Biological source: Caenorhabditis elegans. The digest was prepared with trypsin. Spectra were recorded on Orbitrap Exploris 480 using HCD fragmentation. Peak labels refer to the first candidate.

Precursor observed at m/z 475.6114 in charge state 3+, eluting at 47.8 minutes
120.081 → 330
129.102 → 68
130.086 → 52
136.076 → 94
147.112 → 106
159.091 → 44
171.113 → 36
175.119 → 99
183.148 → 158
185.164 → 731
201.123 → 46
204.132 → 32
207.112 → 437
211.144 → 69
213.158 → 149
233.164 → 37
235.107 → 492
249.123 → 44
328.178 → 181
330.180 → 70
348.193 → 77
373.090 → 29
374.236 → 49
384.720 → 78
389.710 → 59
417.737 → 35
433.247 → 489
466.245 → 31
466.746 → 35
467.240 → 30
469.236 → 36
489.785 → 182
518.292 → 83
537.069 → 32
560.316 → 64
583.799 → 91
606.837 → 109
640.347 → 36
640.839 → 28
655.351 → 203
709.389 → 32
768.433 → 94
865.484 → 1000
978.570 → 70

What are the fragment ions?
{"immonium F": 120.081, "y1": 175.119, "internal LP-28": 183.148, "a2": 185.164, "internal IS": 201.123, "internal SF-28": 207.112, "internal LP": 211.144, "b2": 213.158, "internal SF": 235.107, "y5^2": 328.178, "y6^2": 384.720, "y7^2": 433.247, "y8^2": 489.785, "y4": 518.292, "b10-18^2": 560.316, "y10^2": 606.837, "y5": 655.351, "y6": 768.433, "y7": 865.484, "y8": 978.570}

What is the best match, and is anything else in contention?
{"VISFLPIHETIR": "very strong, 99%"}

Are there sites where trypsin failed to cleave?
Count: 0.

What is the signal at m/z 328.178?
That peak, m/z 328.178, is y5^2: the last 5 residues (HETIR), charge 2+.